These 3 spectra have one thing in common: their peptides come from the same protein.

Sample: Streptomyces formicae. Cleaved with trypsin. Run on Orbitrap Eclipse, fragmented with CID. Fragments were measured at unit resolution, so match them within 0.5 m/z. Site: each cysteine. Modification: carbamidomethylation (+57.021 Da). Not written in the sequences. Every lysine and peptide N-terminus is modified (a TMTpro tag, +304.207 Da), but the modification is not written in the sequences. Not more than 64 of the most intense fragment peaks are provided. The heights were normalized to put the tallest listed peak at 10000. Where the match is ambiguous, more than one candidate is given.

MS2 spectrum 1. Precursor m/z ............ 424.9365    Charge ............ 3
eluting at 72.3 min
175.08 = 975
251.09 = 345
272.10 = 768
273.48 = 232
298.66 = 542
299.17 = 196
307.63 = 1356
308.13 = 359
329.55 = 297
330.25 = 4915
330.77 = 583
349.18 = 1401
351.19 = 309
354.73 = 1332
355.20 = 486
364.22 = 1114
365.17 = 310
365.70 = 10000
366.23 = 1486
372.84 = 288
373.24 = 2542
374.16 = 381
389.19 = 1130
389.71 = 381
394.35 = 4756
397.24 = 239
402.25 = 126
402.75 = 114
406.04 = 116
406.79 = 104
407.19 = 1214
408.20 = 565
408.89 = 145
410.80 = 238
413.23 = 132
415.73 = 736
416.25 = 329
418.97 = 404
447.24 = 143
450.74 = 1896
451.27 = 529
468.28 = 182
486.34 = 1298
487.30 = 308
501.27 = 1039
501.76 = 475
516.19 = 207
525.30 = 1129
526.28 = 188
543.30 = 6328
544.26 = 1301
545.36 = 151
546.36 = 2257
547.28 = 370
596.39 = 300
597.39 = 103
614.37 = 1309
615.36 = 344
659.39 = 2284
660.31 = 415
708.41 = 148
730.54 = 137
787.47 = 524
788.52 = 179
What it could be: {"AAVLAGLTPR": "firm, 99%"}
Labelled peaks: 175.08: y1, 373.24: y3, 486.34: y4, 543.30: y5, 614.37: y6, 307.63: y6^2, 364.22: y7^2, 546.36: b3, 659.39: b4, 330.25: b4^2, 365.70: b5^2, 787.47: b6, 394.35: b6^2, 450.74: b7^2, 501.27: b8^2, 525.30: y5-H2O, 596.39: y6-H2O, 374.16: y3 isotope, 487.30: y4 isotope, 526.28: y5-H2O isotope, 544.26: y5 isotope, 547.28: b3 isotope, 597.39: y6-H2O isotope, 615.36: y6 isotope, 660.31: b4 isotope, 788.52: b6 isotope

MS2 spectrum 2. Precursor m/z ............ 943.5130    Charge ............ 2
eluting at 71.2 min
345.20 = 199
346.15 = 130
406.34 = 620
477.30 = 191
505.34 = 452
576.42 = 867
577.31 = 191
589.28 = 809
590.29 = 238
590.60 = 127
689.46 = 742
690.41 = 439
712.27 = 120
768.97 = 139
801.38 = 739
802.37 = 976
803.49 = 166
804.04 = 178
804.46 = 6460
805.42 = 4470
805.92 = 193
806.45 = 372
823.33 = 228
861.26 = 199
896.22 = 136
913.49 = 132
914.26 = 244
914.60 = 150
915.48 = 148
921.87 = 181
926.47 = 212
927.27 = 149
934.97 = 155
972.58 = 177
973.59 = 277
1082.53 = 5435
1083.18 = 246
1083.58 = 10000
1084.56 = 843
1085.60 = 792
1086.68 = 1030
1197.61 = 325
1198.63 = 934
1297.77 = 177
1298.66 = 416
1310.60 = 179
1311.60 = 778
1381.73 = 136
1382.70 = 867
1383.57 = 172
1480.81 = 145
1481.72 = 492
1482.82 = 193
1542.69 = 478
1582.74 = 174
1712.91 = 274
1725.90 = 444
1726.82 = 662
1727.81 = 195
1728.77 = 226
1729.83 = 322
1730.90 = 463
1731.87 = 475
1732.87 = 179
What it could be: {"TVALDPALPDEDAVR": "firm, 99%"}
Labelled peaks: 345.20: y3, 589.28: y5, 801.38: y7, 1082.53: y10, 1197.61: y11, 406.34: b1, 505.34: b2, 576.42: b3, 689.46: b4, 804.46: b5, 972.58: b7, 1297.77: b10, 477.30: a2, 577.31: b3 isotope, 590.29: y5 isotope, 690.41: b4 isotope

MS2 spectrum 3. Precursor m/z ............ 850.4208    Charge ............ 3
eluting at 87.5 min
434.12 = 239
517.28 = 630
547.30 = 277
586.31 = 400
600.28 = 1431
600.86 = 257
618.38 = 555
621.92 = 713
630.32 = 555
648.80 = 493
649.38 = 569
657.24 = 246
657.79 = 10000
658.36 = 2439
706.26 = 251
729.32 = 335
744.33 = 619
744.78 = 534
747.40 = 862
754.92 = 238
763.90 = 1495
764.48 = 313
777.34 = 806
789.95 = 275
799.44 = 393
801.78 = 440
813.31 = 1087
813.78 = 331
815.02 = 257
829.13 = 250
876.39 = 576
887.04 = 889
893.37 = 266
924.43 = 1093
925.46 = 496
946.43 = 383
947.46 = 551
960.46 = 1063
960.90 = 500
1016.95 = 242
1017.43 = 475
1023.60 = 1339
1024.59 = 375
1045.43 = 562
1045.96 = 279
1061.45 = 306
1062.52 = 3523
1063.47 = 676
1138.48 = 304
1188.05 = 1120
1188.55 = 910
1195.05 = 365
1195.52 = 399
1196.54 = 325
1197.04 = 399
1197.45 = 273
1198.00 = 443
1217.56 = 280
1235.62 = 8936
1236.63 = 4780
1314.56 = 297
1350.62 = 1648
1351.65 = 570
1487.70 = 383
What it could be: {"ELAEEADHDPDVFFLGVADR": "firm, 99%"}
Labelled peaks: 517.28: y5, 630.32: y6, 777.34: y7, 924.43: y8, 1023.60: y9, 1138.48: y10, 1235.62: y11, 1350.62: y12, 1487.70: y13, 744.33: y13^2, 801.78: y14^2, 547.30: b2, 747.40: b4, 876.39: b5, 947.46: b6, 1062.52: b7, 1314.56: b9, 657.79: b9^2, 763.90: b11^2, 813.31: b12^2, 887.04: b13^2, 960.46: b14^2, 1016.95: b15^2, 1188.05: b19^2, 1217.56: y11-H2O, 600.28: b8^2 or b3-H2O, 925.46: y8 isotope, 1024.59: y9 isotope, 1063.47: b7 isotope, 1236.63: y11 isotope, 1351.65: y12 isotope

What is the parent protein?
Isopenicillin N-epimerase (KY5_0714, A0A291Q2A3).

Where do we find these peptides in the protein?
ELAEEADHDPDVFFLGVADR (75-94), TVALDPALPDEDAVR (160-174), AAVLAGLTPR (175-184).

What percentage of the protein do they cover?
11% coverage, from 45 of 413 residues.